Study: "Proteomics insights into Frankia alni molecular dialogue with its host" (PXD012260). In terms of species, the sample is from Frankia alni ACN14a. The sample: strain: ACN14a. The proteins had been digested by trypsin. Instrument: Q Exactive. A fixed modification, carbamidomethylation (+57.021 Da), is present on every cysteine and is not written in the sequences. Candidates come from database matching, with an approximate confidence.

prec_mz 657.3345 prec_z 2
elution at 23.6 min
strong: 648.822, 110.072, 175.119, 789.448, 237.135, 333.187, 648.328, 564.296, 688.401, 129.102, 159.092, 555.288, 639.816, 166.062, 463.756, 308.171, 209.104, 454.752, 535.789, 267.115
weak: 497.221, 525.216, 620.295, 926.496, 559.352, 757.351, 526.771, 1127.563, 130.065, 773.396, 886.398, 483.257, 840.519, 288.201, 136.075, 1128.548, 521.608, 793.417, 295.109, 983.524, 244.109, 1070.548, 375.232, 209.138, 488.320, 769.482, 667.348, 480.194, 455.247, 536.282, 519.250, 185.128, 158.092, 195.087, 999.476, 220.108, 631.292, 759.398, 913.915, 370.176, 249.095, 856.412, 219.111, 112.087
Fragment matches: imm H = 110.072 | imm R-NH3 = 112.087 | y1-NH3 = 158.092 | imm W = 159.092 | y1 = 175.119 | internal AI = 185.128 | internal GH = 195.087 | b2 = 244.109 | y3 = 375.232 | y8-H2O++ = 454.752 | y8-NH3++ = 455.247 | y8++ = 463.756 | y9-H2O++ = 483.257 | y4 = 488.320 | b5 = 525.216 | y10-H2O++ = 526.771 | y10++ = 535.789 | y11-H2O++ = 555.288 | y5 = 559.352 | y11++ = 564.296 | prec-H2O++ = 648.328 | prec-NH3++ = 648.822 | y6 = 688.401 | y7 = 789.448 | y8 = 926.496 | y9 = 983.524 | y10 = 1070.548 | y11 = 1127.563
Putative peptide: WGSGHTEAIVTR
Chance of being right: 0.99
Lower-ranked matches: -
Mods: none
Monoisotopic mass: 1312.6524 Da
Matched intensity: 59%
From protein: Gamma-glutamyl phosphate reductase (proA, Q0RPF2)
Precursor neutral mass: 1312.654 Da
Residues whose order the peaks leave open: V10-T11
Probable co-eluting peptide: VHAHGEVLELEHTADGTR, 3+, precursor 657.66. Ions: b2 = 237.135 | b3 = 308.171 | y3 = 333.187 | y5 = 519.250 | y6 = 620.295 | b6 = 631.292 | y8 = 886.398